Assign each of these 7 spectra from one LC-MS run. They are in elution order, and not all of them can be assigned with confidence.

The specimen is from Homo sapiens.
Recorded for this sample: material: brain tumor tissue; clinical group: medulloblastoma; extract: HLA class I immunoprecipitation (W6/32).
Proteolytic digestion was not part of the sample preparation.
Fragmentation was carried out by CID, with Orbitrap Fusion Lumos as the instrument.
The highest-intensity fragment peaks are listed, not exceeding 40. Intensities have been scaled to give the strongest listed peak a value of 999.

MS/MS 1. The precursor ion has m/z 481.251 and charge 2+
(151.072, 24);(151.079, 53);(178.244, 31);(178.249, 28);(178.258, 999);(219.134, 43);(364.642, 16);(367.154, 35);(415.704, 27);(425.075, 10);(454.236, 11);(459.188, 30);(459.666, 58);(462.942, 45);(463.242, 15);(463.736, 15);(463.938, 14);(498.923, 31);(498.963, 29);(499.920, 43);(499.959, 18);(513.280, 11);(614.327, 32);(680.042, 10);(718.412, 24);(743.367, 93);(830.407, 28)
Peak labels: y2 +SL 219.13 | y6 718.41 | b4 513.28 | b5 +T 614.33 | b6 +E 743.37 | b7 +S 830.41 | b7++ 415.70
Match: NERLTESL
Confidence: 90%
Mods: none | Molecular formula: C39H68N12O16 | Measured neutral mass: 960.487 Da | Residues the ladder does not order: N1-E2, R3-L4

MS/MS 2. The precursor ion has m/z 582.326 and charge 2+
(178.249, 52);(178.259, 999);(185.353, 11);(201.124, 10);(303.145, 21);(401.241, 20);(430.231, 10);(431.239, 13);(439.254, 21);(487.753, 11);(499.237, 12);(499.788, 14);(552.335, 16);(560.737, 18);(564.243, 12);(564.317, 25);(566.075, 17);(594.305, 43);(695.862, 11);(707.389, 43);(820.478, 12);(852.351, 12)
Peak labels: y2 +HF 303.15 | y3 +K 431.24 | y4 +Y 594.31 | y5 +I 707.39 | y6 +L 820.48 | b8++ 499.79 | b4-H2O 439.25 | b5-H2O 552.34
Match: ETILIYKHF
Confidence: 90%
Mods: none | Molecular formula: C57H86N12O14 | Measured neutral mass: 1162.637 Da | Residues the ladder does not order: E1-I3

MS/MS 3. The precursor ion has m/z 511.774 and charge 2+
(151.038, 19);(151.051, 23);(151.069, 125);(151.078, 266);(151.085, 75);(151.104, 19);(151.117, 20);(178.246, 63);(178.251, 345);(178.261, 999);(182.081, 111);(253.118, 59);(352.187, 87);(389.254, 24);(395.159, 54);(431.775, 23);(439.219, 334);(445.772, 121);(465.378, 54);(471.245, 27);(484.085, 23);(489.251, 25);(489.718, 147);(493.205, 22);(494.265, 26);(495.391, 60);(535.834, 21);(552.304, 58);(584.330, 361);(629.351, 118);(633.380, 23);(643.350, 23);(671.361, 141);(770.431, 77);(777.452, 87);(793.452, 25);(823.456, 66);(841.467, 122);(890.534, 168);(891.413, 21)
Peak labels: y1 +Y 182.08 | y2 +A 253.12 | y3 +V 352.19 | y4 +S 439.22 | y5 +L 552.30 | b4 471.25 | b5 +L 584.33 | b6 +S 671.36 | b7 +V 770.43 | b8 +A 841.47 | b8-H2O 823.46
Match: VEEILSVAY
Confidence: 99%
Mods: none | Molecular formula: C47H75N9O16 | Measured neutral mass: 1021.533 Da | Residues the ladder does not order: V1-I4

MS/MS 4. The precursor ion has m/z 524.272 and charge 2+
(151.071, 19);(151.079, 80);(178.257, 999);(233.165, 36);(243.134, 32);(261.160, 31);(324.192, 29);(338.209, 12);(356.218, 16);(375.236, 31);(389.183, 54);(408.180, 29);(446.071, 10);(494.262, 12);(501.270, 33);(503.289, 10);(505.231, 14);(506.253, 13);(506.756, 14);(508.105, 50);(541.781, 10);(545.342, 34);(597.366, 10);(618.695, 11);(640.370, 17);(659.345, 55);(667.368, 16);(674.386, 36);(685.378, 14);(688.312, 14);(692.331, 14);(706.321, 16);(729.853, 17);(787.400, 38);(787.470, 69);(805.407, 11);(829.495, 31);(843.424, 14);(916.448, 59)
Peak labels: y3 +M(+15.99)EI 408.18 | y6 +GNI 692.33 | y7 +I 805.41 | b2 +EI 243.13 | b3 +I 356.22 | b6 +GNI 640.37 | b7 +M(+15.99) 787.40 | b8 +E 916.45 | b3-H2O 338.21
Match: EIIGNIM(+15.99)EI
Confidence: 85%
Mods: oxidation on M7 | Molecular formula: C45H78N10O16S | Measured neutral mass: 1046.529 Da | Residues the ladder does not order: E1-I2, G4-I6
Apparently also in the isolation window: EIVGPYPSW [z=2] - y3 389.18 | b6 659.35 | y6 706.32 | b8 843.42

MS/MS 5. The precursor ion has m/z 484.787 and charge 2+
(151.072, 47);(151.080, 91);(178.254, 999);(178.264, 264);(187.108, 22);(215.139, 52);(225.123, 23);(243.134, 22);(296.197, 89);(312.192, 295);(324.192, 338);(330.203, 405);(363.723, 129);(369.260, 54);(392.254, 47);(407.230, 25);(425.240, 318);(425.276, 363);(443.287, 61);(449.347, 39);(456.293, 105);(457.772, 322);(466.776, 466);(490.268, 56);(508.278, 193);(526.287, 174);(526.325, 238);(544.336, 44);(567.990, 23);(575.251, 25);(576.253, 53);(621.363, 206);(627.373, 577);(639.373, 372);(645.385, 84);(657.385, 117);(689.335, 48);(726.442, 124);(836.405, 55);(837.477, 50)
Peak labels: y3 +TPL 330.20 | y4 +L 443.29 | y5 +T 544.34 | b4 425.24 | b5 +T 526.29 | b6 +L 639.37 | b8 +TP 837.48 | y3-H2O 312.19 | y4-H2O 425.28 | y5-H2O 526.33 | b4-H2O 407.23 | b5-H2O 508.28 | b6-H2O 621.36
Match: LVDPTLTPL
Confidence: 65%
Could also be: LVDPTLPTL [25%]; SVPIEIPTI [5%]
Measured neutral mass: 967.559 Da

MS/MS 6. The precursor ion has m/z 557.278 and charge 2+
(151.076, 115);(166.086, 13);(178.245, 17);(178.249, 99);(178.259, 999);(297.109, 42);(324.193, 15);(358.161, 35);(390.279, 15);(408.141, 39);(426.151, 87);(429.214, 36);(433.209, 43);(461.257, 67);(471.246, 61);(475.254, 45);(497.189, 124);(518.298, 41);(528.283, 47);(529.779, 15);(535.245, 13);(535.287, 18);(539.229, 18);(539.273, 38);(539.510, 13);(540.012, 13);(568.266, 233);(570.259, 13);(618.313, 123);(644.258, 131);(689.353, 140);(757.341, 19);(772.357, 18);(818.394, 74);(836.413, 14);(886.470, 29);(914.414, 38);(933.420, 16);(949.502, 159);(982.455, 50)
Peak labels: y5 568.27 | y7 +GF 772.36 | b9 982.46 | b3-H2O 324.19 | b5-H2O 528.28
Match: EVIGFTM(+15.99)TSL
Confidence: 90%
Mods: oxidation on M7 | Molecular formula: C49H80N10O17S | Measured neutral mass: 1112.541 Da | Residues the ladder does not order: E1-I3, G4-F5, T6-S9
Apparently also in the isolation window: DEIIFAEDY [z=2] - y2 297.11 | b3 358.16 | y3 426.15 | b4 471.25 | y4 497.19 | b5 618.31 | y5 644.26 | b6 689.35 | y6 757.34 | b7 818.39 | b8 933.42

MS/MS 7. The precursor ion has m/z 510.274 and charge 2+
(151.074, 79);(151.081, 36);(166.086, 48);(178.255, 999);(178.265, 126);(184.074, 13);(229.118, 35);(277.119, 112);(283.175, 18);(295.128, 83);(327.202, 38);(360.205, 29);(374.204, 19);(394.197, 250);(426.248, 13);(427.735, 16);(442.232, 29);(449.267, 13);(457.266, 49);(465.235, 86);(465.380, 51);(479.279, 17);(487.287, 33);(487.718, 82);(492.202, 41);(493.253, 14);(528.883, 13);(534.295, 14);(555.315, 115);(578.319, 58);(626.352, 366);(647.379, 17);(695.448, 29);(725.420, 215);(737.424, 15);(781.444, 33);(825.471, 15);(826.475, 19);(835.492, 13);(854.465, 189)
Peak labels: y1 +F 166.09 | y2 +E 295.13 | y3 +V 394.20 | y4 +A 465.24 | y5 +L 578.32 | b4 442.23 | b5 +L 555.32 | b6 +A 626.35 | b7 +V 725.42 | b8 +E 854.47 | y2-H2O 277.12 | int. EV 229.12
Match: NEVVLAVEF
Confidence: 98%
Mods: none | Molecular formula: C47H74N10O15 | Measured neutral mass: 1018.533 Da | Residues the ladder does not order: N1-V4
Apparently also in the isolation window: FLSSVIQNL [z=2] - y3 374.20 | y4 487.29 | b5 534.30 | b6 647.38